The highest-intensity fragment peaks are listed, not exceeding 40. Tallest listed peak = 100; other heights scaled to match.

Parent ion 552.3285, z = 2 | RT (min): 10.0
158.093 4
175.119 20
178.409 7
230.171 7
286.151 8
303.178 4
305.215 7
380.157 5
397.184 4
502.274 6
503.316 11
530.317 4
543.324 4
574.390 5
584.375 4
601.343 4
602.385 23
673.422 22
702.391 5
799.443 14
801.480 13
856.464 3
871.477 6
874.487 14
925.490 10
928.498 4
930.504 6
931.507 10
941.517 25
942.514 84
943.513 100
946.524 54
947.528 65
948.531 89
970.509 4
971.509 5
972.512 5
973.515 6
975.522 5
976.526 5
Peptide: [+304.2071]-PTVAQQR 99%
Modifications: a TMTpro tag on the N-terminus
Formula: C41[13C]7H83N13[15N]2O14
Precursor mass error: +0.5 ppm
Intensity explained: 21%
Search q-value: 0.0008
Protein match: Inter-alpha-trypsin inhibitor heavy chain H2 (ITIH2, P19823)
Protein positions: 253-259
Stretches of unproven order: none
Explained peaks: 602.385 = b3; 673.422 = b4; 175.119 = y1; 801.480 = b5; 503.316 = b2; 286.151 = y2-NH3; 305.215 = whole tag; 502.274 = y4; 574.390 = a3; 702.391 = y6; 158.093 = y1-NH3; 601.343 = y5; 584.375 = b3-H2O; 543.324 = parent-H2O(2+); 303.178 = y2

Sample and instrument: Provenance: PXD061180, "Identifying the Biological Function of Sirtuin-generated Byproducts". Sample source (organism): Homo sapiens. Sample conditions: strain: HCT116; material: cell lysate; extract: soluble fraction after 48-58 °C heat gradient; multiplexed treatments: water control, O-acetyl-ADP-ribose, ADP-ribose, nicotinamide, NAD, AMP (1 mM each). enzyme=trypsin. MS/MS on Orbitrap Fusion Lumos, fragmentation by HCD.